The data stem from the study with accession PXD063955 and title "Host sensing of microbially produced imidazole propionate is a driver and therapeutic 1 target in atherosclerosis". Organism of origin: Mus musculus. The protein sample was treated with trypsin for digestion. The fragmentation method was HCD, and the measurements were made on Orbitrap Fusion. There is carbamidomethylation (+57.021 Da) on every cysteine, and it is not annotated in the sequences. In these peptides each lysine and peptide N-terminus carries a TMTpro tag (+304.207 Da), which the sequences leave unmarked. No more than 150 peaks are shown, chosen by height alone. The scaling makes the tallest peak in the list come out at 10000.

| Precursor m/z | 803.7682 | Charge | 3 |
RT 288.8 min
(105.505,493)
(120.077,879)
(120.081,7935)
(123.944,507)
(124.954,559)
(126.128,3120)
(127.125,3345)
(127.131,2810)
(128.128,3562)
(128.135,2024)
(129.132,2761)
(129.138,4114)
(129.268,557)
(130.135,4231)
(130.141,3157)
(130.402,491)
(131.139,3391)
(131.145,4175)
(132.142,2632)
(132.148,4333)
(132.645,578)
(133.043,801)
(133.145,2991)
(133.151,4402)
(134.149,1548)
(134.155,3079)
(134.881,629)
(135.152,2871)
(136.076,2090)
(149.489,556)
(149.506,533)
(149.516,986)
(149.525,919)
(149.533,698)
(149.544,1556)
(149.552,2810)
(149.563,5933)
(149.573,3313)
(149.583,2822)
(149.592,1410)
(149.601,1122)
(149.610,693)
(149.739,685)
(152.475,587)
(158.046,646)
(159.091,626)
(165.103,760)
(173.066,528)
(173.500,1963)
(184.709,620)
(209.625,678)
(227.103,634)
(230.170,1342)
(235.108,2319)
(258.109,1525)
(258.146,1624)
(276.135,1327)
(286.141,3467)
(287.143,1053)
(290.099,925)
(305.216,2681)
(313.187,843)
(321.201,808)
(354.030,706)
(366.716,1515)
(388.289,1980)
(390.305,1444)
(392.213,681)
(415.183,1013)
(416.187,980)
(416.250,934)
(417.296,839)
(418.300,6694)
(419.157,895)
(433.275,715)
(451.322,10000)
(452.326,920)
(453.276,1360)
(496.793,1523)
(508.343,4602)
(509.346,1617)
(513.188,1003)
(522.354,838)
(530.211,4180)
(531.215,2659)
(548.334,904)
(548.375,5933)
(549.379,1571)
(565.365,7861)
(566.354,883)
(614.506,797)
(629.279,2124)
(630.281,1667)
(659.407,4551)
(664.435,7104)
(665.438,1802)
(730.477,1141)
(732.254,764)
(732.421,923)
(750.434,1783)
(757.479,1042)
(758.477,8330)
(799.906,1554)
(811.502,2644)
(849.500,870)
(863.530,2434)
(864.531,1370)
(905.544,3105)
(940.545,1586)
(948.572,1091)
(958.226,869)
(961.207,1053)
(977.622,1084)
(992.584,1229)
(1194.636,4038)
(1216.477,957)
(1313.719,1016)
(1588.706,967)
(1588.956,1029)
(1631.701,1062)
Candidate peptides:
1. LPSGVFSSDFQEFVNK	confident
Mods: only the fixed ones
Chemical formula: C99[13C]14H171N21[15N]4O32
Calculated monoisotopic mass: 2408.2873 Da
Share of listed intensity explained: 54%
Protein match: Dual specificity mitogen-activated protein kinase kinase 2 (Map2k2, Q63932)
Location: 334-349
Observed mass: 2408.283 Da
Assignments: 120.081 is imm F, 126.128 is tag reporter, 127.125 is tag reporter, 127.131 is tag reporter, 128.128 is tag reporter, 128.135 is tag reporter, 129.132 is tag reporter, 129.138 is tag reporter, 130.135 is tag reporter, 130.141 is tag reporter, 131.139 is tag reporter, 131.145 is tag reporter, 132.142 is tag reporter, 132.148 is tag reporter, 133.145 is tag reporter, 133.151 is tag reporter, 134.149 is tag reporter, 134.155 is tag reporter, 135.152 is tag reporter, 290.099 is internal SSD, 305.216 is cleaved tag, 390.305 is a1, 418.300 is b1, 451.322 is y1, 452.326 is y1 isotope, 548.334 is y2-NH3, 565.365 is y2, 659.407 is b4, 664.435 is y3, 665.438 is y3 isotope, 730.477 is a5, 758.477 is b5, 811.502 is y4, 905.544 is b6, 940.545 is y5, 992.584 is b7, 1194.636 is b9